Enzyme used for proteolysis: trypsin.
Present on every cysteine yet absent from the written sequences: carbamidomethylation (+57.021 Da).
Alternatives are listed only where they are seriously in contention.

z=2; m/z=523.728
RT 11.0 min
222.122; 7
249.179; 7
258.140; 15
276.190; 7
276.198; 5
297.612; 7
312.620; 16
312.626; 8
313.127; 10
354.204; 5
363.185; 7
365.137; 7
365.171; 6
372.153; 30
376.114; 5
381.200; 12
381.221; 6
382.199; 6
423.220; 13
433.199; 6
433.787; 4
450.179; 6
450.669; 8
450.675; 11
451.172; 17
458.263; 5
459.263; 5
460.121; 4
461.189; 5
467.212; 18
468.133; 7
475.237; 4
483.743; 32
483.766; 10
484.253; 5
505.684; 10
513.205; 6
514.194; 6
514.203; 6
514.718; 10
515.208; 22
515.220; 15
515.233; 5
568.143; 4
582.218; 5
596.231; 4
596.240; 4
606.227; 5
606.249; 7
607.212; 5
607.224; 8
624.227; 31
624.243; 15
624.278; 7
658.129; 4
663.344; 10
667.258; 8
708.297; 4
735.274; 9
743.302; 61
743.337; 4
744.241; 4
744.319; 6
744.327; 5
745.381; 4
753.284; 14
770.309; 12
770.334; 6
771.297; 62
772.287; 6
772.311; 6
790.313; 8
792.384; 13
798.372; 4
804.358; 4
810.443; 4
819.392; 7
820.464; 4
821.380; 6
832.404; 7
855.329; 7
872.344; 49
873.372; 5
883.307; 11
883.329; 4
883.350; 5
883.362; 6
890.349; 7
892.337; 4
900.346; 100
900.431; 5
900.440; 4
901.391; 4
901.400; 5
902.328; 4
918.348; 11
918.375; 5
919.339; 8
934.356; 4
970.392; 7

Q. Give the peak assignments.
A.
423.220,y3 +FEK
753.284,y5 +SY(ph)
890.349,y6 +H
381.200,b3 +RHS
624.227,b4 +Y(ph)
312.620,b4²⁺
771.297,b5 +F
900.346,b6 +E
450.675,b6²⁺
258.140,y2-H2O
735.274,y5-H2O
872.344,y6-H2O
363.185,b3-H2O
606.227,b4-H2O
607.212,b4-NH3
883.307,b6-NH3
743.302,a5
514.718,precursor-H2O²⁺
515.208,precursor-NH3²⁺

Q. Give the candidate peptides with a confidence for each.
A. RHSY(ph)FEK (confident)

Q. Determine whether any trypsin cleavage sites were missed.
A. Missed after R1; count 1.

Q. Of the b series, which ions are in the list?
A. b3, b4, b5 and b6.